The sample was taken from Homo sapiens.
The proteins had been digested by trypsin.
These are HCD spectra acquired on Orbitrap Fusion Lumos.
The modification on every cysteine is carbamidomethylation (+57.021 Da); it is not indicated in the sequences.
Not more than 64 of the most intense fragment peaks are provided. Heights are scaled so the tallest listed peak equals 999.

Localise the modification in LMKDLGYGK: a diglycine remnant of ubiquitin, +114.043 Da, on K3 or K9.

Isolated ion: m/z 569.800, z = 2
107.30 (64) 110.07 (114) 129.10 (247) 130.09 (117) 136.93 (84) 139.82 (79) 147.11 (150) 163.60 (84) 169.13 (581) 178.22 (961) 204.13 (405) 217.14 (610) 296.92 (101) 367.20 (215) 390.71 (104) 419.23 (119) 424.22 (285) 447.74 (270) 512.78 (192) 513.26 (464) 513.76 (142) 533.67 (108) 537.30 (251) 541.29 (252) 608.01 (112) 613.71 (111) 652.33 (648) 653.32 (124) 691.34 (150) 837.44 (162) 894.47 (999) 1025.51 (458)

The modification resides on K3; written in full, LMK(gg)DLGYGK. The observation of y2 at 204.13, y4 at 424.22 and y6 at 652.33 is consistent with K3 and inconsistent with K9.

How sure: 0.99
Fragment annotation: y1-H2O = 129.10, y1-NH3 = 130.09, y1 = 147.11, y2 = 204.13, a2 = 217.14, y3 = 367.20, y4 = 424.22, y7++ = 447.74, y8++ = 513.26, y5 = 537.30, y6 = 652.33, y7 = 894.47, y8 = 1025.51